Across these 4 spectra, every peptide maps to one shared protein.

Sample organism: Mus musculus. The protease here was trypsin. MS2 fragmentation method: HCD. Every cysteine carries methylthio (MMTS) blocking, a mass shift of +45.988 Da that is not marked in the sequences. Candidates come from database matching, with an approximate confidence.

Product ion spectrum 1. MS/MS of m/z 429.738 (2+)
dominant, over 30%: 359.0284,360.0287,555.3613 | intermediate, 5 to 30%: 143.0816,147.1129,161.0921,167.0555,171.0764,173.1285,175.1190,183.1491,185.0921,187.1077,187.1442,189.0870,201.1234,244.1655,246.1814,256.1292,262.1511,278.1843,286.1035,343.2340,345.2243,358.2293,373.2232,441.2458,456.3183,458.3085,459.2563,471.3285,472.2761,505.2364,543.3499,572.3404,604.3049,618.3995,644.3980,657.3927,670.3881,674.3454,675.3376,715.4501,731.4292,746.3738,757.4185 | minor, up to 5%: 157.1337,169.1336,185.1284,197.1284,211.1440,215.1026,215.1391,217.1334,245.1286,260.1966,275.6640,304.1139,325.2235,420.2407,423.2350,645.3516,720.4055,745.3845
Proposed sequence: TSDPIAVR
Reliability: firm, 99%
Matched peaks:
| m/z | ion |
|---|---|
| 175.1190 | y1 |
| 345.2243 | y3 |
| 458.3085 | y4 |
| 555.3613 | y5 |
| 278.1843 | y5++ |
| 670.3881 | y6 |
| 757.4185 | y7 |
| 189.0870 | b2 |
| 304.1139 | b3 |
| 171.0764 | b2-H2O |
| 286.1035 | b3-H2O |
| 161.0921 | a2 |

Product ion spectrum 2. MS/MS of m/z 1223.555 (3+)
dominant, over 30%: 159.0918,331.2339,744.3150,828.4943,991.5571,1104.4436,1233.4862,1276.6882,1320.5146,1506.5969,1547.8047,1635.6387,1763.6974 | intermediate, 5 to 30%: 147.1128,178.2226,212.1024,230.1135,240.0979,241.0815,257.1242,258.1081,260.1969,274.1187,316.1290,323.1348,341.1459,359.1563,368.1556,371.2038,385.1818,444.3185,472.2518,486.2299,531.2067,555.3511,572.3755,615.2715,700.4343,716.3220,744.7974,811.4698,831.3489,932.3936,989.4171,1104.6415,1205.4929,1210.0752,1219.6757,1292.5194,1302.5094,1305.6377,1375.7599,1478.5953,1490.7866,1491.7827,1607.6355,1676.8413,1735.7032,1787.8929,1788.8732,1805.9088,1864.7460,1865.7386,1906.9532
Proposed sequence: DVRDEESTGDESWEQTQEGDVGDLYQQQLALK
Reliability: firm, 99%
Matched peaks:
| m/z | ion |
|---|---|
| 147.1128 | y1 |
| 260.1969 | y2 |
| 331.2339 | y3 |
| 444.3185 | y4 |
| 572.3755 | y5 |
| 700.4343 | y6 |
| 828.4943 | y7 |
| 991.5571 | y8 |
| 1104.6415 | y9 |
| 1219.6757 | y10 |
| 1276.6882 | y11 |
| 1375.7599 | y12 |
| 1490.7866 | y13 |
| 1547.8047 | y14 |
| 1676.8413 | y15 |
| 371.2038 | b3 |
| 486.2299 | b4 |
| 615.2715 | b5 |
| 744.3150 | b6 |
| 831.3489 | b7 |
| 932.3936 | b8 |
| 989.4171 | b9 |
| 1104.4436 | b10 |
| 1233.4862 | b11 |
| 1320.5146 | b12 |
| 1506.5969 | b13 |
| 1635.6387 | b14 |
| 1763.6974 | b15 |
| 1864.7460 | b16 |
| 555.3511 | y5-NH3 |
| 811.4698 | y7-NH3 |
| 1787.8929 | y16-NH3 |
| 1210.0752 | y21-NH3++ |
| 1302.5094 | b12-H2O |
| 744.7974 | b13-H2O++ |
| 716.3220 | a6 |
| 1205.4929 | a11 |
| 1292.5194 | a12 |
| 1478.5953 | a13 |
| 1607.6355 | a14 |
| 1735.7032 | a15 |
| 212.1024 | int. QT-H2O |
| 230.1135 | int. QT |
| 240.0979 | int. EQ-H2O |
| 257.1242 | int. QQ |
| 258.1081 | int. EQ |
| 274.1187 | int. SW |
| 316.1290 | int. WE |
| 341.1459 | int. EQT-H2O |
| 359.1563 | int. EQT |
| 385.1818 | int. QQQ |
| 159.0918 | imm. W |
| 1491.7827 | y13 isotope |
| 1865.7386 | b16 isotope |

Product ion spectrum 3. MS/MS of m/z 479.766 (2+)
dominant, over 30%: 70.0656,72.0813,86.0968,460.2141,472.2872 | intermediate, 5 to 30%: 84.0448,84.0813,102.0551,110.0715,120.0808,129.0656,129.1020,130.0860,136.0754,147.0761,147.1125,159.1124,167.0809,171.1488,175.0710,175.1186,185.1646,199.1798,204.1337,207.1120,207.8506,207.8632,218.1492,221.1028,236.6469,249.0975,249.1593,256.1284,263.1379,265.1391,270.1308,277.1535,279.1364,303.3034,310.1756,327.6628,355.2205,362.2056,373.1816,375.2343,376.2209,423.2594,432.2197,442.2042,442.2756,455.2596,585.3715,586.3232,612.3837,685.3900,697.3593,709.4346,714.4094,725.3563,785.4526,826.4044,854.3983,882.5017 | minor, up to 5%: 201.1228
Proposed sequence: SSVVYIYK
Reliability: firm, 99%
Matched peaks:
| m/z | ion |
|---|---|
| 147.1125 | y1 |
| 310.1756 | y2 |
| 423.2594 | y3 |
| 586.3232 | y4 |
| 685.3900 | y5 |
| 175.0710 | b2 |
| 129.1020 | y1-H2O |
| 130.0860 | y1-NH3 |
| 256.1284 | b3-H2O |
| 147.0761 | a2 |
| 362.2056 | int. VVY |
| 376.2209 | int. VYI |
| 72.0813 | imm. V |
| 84.0813 | imm. K-NH3 |
| 86.0968 | imm. L/I |
| 136.0754 | imm. Y |
Apparently also in the isolation window: RSESPPAELPSLR, 3+, precursor 480.26. Ions: y1 175.1186, b3 373.1816, y3 375.2343, b4 460.2141, y4 472.2872, y5 585.3715, y6 714.4094, b7 725.3563, y7 785.4526, b8 854.3983, y8 882.5017

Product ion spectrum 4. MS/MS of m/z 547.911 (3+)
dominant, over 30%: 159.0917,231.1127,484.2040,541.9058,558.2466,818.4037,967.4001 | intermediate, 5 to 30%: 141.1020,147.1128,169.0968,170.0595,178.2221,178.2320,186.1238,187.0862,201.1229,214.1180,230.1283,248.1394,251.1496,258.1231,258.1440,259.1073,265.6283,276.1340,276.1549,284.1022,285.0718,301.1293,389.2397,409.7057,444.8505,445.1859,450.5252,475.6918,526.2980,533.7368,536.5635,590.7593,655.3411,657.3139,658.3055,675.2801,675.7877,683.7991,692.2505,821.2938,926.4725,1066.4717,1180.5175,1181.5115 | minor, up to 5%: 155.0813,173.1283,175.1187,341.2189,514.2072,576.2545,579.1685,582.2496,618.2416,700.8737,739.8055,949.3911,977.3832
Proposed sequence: QFWNVCYEHLEK
Reliability: firm, 99%
Matched peaks:
| m/z | ion |
|---|---|
| 147.1128 | y1 |
| 276.1549 | y2 |
| 389.2397 | y3 |
| 526.2980 | y4 |
| 655.3411 | y5 |
| 818.4037 | y6 |
| 409.7057 | y6++ |
| 967.4001 | y7 |
| 484.2040 | y7++ |
| 1066.4717 | y8 |
| 533.7368 | y8++ |
| 1180.5175 | y9 |
| 590.7593 | y9++ |
| 276.1340 | b2 |
| 576.2545 | b4 |
| 258.1440 | y2-H2O |
| 949.3911 | y7-H2O |
| 475.6918 | y7-NH3++ |
| 582.2496 | y9-NH3++ |
| 258.1231 | b2-H2O |
| 259.1073 | b2-NH3 |
| 445.1859 | b3-NH3 |
| 558.2466 | b4-H2O |
| 657.3139 | b5-H2O |
| 618.2416 | b9-H2O++ |
| 675.2801 | b10-NH3++ |
| 248.1394 | a2 |
| 541.9058 | prec-H2O+++ |
| 186.1238 | int. NV-CO |
| 214.1180 | int. NV |
| 251.1496 | int. HL |
| 301.1293 | int. WN |
| 579.1685 | int. CYEH |
| 159.0917 | imm. W |
| 675.7877 | b10-NH3++ isotope |
| 1181.5115 | y9 isotope |

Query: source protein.
Small subunit processome component 20 homolog (Utp20, Q5XG71).